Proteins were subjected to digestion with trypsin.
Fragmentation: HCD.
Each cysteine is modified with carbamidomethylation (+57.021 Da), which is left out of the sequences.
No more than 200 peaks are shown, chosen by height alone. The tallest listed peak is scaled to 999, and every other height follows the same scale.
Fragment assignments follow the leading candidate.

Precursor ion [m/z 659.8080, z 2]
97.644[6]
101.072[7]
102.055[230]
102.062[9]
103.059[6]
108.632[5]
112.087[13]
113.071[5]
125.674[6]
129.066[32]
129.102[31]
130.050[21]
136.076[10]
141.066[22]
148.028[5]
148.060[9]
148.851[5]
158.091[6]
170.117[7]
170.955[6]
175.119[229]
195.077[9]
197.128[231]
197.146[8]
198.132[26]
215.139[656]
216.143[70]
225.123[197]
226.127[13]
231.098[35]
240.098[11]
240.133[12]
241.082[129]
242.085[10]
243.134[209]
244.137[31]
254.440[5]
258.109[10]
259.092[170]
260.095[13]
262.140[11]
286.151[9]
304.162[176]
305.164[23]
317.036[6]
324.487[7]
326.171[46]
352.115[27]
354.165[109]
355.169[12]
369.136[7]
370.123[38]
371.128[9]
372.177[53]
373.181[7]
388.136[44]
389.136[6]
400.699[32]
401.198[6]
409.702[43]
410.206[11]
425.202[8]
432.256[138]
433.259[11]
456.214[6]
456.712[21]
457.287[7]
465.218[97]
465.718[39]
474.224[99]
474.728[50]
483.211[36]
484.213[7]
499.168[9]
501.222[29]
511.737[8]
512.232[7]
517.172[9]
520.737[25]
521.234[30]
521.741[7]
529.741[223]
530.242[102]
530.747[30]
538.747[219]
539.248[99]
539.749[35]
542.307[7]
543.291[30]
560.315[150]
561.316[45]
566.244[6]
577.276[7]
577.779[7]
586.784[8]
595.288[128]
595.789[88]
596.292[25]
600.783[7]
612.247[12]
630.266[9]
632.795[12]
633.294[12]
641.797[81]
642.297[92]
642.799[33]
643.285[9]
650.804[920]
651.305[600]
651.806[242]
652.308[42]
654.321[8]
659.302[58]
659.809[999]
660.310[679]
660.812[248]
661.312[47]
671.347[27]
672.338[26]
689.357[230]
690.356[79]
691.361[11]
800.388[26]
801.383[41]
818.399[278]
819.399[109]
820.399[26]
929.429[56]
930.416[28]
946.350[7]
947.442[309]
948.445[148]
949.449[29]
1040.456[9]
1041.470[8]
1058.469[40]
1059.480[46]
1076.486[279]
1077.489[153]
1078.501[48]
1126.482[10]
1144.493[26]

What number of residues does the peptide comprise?
It contains 10 residues.

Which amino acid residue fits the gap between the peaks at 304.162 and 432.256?
Taking the difference yields 128.094, in agreement with lysine (K), residue mass 128.095.

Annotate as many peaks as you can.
{"101.07": "imm. Q", "102.06": "a1", "103.06": "a1 M+1", "112.09": "imm. R-NH3", "158.09": "y1-NH3", "175.12": "y1", "215.14": "a2", "216.14": "a2 M+1", "225.12": "b2-H2O", "226.13": "b2-H2O M+1", "231.10": "int. EE-CO", "240.10": "int. EQ-H2O", "241.08": "int. EE-H2O", "242.09": "int. EE-H2O M+1", "243.13": "b2", "244.14": "b2 M+1", "258.11": "int. EQ", "259.09": "int. EE", "260.10": "int. EE M+1", "286.15": "y2-H2O", "304.16": "y2", "305.16": "y2 M+1", "354.17": "b3-H2O", "355.17": "b3-H2O M+1", "370.12": "int. EEE-H2O", "371.13": "int. EEE-H2O M+1", "372.18": "b3", "373.18": "b3 M+1", "388.14": "int. EEE", "389.14": "int. EEE M+1", "400.70": "y6-H2O(2+)", "401.20": "y6-H2O(2+) M+1", "409.70": "y6(2+)", "410.21": "y6(2+) M+1", "432.26": "y3", "433.26": "y3 M+1", "465.22": "y7-H2O(2+)", "465.72": "y7-H2O(2+) M+1", "474.22": "y7(2+)", "474.73": "y7(2+) M+1", "483.21": "b4-H2O", "484.21": "b4-H2O M+1", "501.22": "b4", "529.74": "y8-H2O(2+)", "530.24": "y8-H2O(2+) M+1", "530.75": "y8-H2O(2+) M+2", "538.75": "y8(2+)", "539.25": "y8(2+) M+1", "539.75": "y8(2+) M+2", "542.31": "y4-H2O", "543.29": "y4-NH3", "560.32": "y4", "561.32": "y4 M+1", "595.29": "y9(2+)", "595.79": "y9(2+) M+1", "596.29": "y9(2+) M+2", "612.25": "b5-H2O", "630.27": "b5", "650.80": "p-H2O(2+)", "651.31": "p-H2O(2+) M+1", "651.81": "p-H2O(2+) M+2", "652.31": "p-H2O(2+) M+3", "659.81": "p(2+)", "660.31": "p(2+) M+1", "660.81": "p(2+) M+2", "661.31": "p(2+) M+3", "671.35": "y5-H2O", "689.36": "y5", "690.36": "y5 M+1", "691.36": "y5 M+2", "800.39": "y6-H2O", "818.40": "y6", "819.40": "y6 M+1", "820.40": "y6 M+2", "929.43": "y7-H2O", "930.42": "y7-NH3", "947.44": "y7", "948.45": "y7 M+1", "949.45": "y7 M+2", "1058.47": "y8-H2O", "1059.48": "y8-H2O M+1", "1076.49": "y8", "1077.49": "y8 M+1", "1078.50": "y8 M+2", "1126.48": "b9-H2O", "1144.49": "b9"}

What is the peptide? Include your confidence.
ELEEEEQKER
How sure: near certain

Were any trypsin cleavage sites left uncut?
Yes; the enzyme missed 1, after K8.

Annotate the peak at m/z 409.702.
The annotation at m/z 409.702 is y6(2+), which stands for the last 6 residues (EEQKER), charge 2+.